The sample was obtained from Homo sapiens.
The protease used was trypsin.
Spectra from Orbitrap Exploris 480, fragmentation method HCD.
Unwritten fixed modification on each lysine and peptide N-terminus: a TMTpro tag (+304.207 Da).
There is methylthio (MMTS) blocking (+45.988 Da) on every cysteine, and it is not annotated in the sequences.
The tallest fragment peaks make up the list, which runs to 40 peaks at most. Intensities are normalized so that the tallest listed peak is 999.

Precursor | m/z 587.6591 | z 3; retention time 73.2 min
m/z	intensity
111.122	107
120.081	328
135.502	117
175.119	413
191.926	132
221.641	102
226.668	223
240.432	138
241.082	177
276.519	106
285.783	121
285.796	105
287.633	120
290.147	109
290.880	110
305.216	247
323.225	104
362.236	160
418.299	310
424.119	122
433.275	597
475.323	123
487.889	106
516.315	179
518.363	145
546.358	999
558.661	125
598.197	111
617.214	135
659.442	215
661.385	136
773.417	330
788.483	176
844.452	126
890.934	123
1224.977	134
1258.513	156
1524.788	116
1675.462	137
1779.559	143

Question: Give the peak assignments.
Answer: 175.119 -> y1; 290.147 -> y2; 516.315 -> y4; 773.417 -> y6; 844.452 -> y7; 362.236 -> b1; 433.275 -> b2; 546.358 -> b3; 659.442 -> b4; 788.483 -> b5; 518.363 -> a3; 305.216 -> cleaved tag

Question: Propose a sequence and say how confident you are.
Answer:
1. GALLEEAEQLLDR: high, 99%

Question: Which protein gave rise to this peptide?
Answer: T-complex protein 1 subunit epsilon (CCT5, P48643), residues 114 to 126.

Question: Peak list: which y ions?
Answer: y1, y2, y4, y6 and y7.

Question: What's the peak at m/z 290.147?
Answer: m/z 290.147 is assigned as y2, that is, the last 2 residues (DR), charge 1+.